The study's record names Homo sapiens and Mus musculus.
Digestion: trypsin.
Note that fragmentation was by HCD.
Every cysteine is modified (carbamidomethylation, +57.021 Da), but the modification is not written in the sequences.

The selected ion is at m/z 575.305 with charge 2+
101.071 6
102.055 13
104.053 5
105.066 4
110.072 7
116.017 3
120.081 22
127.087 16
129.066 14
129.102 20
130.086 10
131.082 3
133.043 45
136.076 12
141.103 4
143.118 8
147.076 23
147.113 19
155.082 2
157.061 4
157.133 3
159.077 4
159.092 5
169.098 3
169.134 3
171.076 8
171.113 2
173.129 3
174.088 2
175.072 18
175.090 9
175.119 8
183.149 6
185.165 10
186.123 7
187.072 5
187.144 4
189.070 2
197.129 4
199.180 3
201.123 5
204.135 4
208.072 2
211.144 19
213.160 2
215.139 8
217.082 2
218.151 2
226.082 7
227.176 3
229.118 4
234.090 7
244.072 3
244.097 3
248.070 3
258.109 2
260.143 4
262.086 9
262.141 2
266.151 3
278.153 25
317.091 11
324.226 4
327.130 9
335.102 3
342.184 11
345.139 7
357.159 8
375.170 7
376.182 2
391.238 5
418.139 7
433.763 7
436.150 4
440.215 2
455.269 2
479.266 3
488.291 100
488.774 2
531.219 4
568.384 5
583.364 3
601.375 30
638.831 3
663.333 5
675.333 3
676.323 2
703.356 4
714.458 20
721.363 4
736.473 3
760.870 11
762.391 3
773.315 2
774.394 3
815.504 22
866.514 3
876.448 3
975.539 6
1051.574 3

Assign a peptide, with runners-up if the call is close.
SSCTIIPLMK
Assignment confidence: 99%

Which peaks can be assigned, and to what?
147.113 y1; 278.153 y2; 391.238 y3; 488.291 y4; 601.375 y5; 714.458 y6; 815.504 y7; 975.539 y8; 175.072 b2; 335.102 b3; 436.150 b4; 129.102 y1-H2O; 130.086 y1-NH3; 260.143 y2-H2O; 479.266 y8-H2O++; 157.061 b2-H2O; 317.091 b3-H2O; 418.139 b4-H2O; 531.219 b5-H2O; 147.076 a2; 324.226 internal IIP; 342.184 internal PLM; 357.159 internal CTI-H2O; 375.170 internal CTI; 455.269 internal IPLM; 104.053 imm. M; 133.043 imm. C(cam)